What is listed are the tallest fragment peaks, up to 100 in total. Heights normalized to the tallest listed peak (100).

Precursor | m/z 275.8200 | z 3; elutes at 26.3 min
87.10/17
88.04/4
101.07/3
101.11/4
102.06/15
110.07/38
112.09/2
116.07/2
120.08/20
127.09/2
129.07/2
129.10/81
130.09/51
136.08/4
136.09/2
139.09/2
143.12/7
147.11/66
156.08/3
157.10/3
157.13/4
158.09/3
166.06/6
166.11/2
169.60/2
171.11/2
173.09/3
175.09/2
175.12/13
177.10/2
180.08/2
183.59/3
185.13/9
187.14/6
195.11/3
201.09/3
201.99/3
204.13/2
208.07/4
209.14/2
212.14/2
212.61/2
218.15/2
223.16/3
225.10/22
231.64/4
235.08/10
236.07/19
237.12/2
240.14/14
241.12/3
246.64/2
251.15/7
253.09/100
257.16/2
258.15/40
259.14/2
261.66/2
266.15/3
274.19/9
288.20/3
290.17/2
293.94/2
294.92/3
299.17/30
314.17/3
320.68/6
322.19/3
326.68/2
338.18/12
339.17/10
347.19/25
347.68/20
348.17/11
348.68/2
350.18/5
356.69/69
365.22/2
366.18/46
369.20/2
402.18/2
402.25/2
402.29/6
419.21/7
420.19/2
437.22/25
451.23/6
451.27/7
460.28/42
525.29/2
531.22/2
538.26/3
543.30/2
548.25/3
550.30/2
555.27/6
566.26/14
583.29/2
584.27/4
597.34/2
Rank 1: LDHLAEK [very strong, 99%]
Mods: none | Monoisotopic mass: 824.4392 Da | Explained intensity: 73% | Residues the ladder does not order: none
Interpreted peaks: 147.11 y1, 347.19 y3, 460.28 y4, 597.34 y5, 299.17 y5²⁺, 356.69 y6²⁺, 366.18 b3, 183.59 b3²⁺, 240.14 b4²⁺, 550.30 b5, 129.10 y1-H2O, 130.09 y1-NH3, 258.15 y2-H2O, 290.17 y5-H2O²⁺, 347.68 y6-H2O²⁺, 348.17 b3-H2O, 338.18 a3, 157.13 int LA-CO, 173.09 int AE-CO, 185.13 int LA, 201.09 int AE, 223.16 int HL-CO, 225.10 int DH-CO, 251.15 int HL, 253.09 int DH, 314.17 int LAE, 322.19 int HLA, 437.22 int DHLA, 451.23 int HLAE, 88.04 D immonium, 101.11 K immonium, 102.06 E immonium, 110.07 H immonium

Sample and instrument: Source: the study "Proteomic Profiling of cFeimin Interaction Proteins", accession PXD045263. The sample was obtained from Homo sapiens. The sample: strain: HSkMC; material: skeletal muscle cells; genotype: overexpression of Flag-tagged cFeimin; treatment: adenoviral infection; bait Flag-cFeimin; time: 48 h differentiation; extract: anti-Flag (DYKDDDK) agarose pull-down; fraction: gel region 50-75 kDa. The protein sample was treated with trypsin for digestion. Run on Orbitrap Fusion, fragmented with HCD.